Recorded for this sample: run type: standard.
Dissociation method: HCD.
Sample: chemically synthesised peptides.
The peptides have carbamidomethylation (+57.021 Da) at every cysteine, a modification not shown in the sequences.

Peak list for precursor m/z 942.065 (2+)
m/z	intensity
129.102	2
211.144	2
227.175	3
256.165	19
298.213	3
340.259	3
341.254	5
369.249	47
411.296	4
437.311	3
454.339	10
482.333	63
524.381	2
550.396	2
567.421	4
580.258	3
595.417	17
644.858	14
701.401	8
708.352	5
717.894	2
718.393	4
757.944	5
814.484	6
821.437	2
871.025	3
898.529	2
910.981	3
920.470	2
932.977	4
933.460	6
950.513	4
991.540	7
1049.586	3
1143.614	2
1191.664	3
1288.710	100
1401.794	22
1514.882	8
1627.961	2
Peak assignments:
580.258,y4+
708.352,y5+ +K
821.437,y6+ +I
991.540,y8+ +GL
1191.664,y10+ +SL
1288.710,y11+ +P
644.858,y11++
1401.794,y12+ +I
701.401,y12++
1514.882,y13+ +I
757.944,y13++
1627.961,y14+ +L
814.484,y14++
871.025,y15++ +I
256.165,b3+ +AAI
369.249,b4+ +L
482.333,b5+ +I
595.417,b6+ +I
129.102,y1-H2O+
341.254,a4+
454.339,a5+
567.421,a6+
211.144,int(IP)
227.175,int(IL)
298.213,int(AIL)
340.259,int(ILI)
411.296,int(AILI)
437.311,int(LIIP)
Leading candidate: AAILIIPSLGLIKCCLK
Probability correct: 0.99
Modifications: only the fixed ones | Matched intensity: 91% | Neutral mass: 1882.115 Da | Order not shown by the fragments: S8-L9, G10-L11, C14-K17